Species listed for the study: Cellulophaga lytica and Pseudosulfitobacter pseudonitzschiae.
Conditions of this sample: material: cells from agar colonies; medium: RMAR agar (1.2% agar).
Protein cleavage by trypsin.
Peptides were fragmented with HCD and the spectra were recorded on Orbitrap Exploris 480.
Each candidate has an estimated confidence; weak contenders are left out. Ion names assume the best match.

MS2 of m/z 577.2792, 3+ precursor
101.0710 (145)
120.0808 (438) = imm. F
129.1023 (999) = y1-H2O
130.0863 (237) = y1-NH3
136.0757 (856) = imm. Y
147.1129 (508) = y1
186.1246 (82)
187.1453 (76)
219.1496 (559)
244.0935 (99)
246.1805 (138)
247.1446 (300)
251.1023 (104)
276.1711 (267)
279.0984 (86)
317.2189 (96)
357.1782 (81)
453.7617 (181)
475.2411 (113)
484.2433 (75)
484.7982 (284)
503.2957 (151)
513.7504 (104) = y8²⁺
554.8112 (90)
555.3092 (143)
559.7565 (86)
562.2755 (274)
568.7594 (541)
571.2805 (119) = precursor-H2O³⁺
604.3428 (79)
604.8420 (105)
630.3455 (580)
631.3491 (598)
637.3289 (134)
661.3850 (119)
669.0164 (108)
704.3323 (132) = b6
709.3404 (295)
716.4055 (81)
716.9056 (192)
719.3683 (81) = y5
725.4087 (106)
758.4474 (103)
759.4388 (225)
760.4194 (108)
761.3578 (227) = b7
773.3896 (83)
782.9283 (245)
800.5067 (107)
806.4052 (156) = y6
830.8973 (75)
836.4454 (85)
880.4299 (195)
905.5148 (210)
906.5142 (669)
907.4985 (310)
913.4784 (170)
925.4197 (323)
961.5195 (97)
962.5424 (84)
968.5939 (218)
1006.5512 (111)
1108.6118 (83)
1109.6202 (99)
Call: IRFDGDGYSKEWEK
ID confidence: probable
Elemental formula: C78H112N20O25
Monoisotopic mass: 1728.8107 Da
Error: +2.9 ppm
Matched intensity: 28%
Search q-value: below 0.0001
Taxon: Cellulophaga lytica
Observed mass: 1728.816 Da
Stretches of unproven order: I1-D6, K10-E13
Apparently also in the isolation window: QTSEFSGGWR, charge 2, m/z 577.77; its peaks: 475.2411: y4 | 562.2755: y5 | 709.3404: y6 | 925.4197: y8